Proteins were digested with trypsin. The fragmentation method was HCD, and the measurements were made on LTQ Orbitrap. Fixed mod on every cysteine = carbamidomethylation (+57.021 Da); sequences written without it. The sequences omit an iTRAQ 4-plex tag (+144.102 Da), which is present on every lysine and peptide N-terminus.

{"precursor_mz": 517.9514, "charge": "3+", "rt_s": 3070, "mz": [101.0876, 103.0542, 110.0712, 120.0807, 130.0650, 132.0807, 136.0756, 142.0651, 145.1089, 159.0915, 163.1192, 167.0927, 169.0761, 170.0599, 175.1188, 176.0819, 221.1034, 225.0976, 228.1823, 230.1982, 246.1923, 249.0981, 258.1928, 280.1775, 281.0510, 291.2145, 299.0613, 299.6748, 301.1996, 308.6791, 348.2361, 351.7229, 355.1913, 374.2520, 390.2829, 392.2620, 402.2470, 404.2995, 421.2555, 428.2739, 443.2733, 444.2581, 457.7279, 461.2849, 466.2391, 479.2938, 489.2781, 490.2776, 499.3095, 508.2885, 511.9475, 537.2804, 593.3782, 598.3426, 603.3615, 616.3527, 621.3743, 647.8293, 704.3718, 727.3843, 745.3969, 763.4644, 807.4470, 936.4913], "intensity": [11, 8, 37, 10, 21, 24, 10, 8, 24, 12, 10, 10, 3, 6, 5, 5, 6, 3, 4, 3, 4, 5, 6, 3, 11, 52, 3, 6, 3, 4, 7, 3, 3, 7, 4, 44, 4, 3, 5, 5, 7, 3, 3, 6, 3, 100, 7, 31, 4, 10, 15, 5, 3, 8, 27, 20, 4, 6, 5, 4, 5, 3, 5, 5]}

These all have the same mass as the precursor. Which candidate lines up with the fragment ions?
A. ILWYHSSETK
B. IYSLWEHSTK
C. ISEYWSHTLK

B, peptide IYSLWEHSTK.

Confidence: 0.99
Peak identities:
- 479.2938: y3
- 291.2145: y1
- 392.2620: y2
- 110.0712: imm. H
- 490.2776: b3-H2O
- 603.3615: b4-H2O
- 145.1089: cleaved tag
- 616.3527: y4
- 511.9475: p-H2O+++
- 159.0915: imm. W
- 136.0756: imm. Y
- 508.2885: b3
- 598.3426: y4-H2O
- 374.2520: y2-H2O
- 461.2849: y3-H2O
- 258.1928: b1
- 299.6748: y4-H2O++
- 647.8293: y9++
- 936.4913: b6
- 745.3969: y5
- 421.2555: b2
- 537.2804: b7++
- 807.4470: b5
- 727.3843: y5-H2O
- 621.3743: b4
- 308.6791: y4++
- 593.3782: a4
- 457.7279: y6-NH3++
- 230.1982: a1
- 466.2391: y6++
- 225.0976: int. HS